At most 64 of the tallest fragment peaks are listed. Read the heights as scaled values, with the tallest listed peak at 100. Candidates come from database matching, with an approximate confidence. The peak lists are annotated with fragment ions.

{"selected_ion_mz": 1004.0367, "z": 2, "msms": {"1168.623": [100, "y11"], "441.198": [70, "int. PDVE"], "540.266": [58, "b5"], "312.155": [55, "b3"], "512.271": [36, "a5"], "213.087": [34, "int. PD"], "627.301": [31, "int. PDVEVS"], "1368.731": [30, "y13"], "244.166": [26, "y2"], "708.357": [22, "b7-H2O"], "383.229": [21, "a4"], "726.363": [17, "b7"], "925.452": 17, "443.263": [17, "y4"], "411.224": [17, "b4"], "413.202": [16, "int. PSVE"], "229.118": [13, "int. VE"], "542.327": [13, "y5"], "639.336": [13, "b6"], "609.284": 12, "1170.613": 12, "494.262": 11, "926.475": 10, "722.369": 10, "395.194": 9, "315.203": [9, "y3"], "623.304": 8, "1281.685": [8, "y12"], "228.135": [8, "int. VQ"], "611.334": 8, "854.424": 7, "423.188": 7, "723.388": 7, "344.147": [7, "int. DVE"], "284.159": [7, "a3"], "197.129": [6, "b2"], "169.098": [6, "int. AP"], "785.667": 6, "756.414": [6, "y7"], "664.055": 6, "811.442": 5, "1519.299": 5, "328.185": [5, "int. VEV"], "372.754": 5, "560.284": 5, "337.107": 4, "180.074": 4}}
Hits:
1) VPDVEVSLPSVEVDVQAPK: 0.99
Modifications: none; Molecular formula: C89H147N21O31; Theoretical neutral mass: 2006.0572 Da; Matched intensity: 80%; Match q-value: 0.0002; Precursor neutral mass: 2006.059 Da; Residues the ladder does not order: V1-P2, P9-E12, V13-D14, P18-K19

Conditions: In terms of species, the sample is from Homo sapiens. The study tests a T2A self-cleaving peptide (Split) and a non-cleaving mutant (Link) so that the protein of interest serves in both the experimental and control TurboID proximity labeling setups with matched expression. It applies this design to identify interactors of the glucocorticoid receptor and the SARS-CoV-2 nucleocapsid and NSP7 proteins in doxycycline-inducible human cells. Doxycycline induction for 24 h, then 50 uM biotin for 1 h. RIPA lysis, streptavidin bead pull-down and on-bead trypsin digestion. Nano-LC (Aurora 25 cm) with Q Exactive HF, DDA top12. Sample conditions: material: cells; extract: streptavidin pull-down of biotinylated proteins. Protein digestion was performed with trypsin. Measurements were performed with Q Exactive HF as the instrument. The peak lists were processed by MaxQuant, which moves fragments of known charge to their 1+ m/z.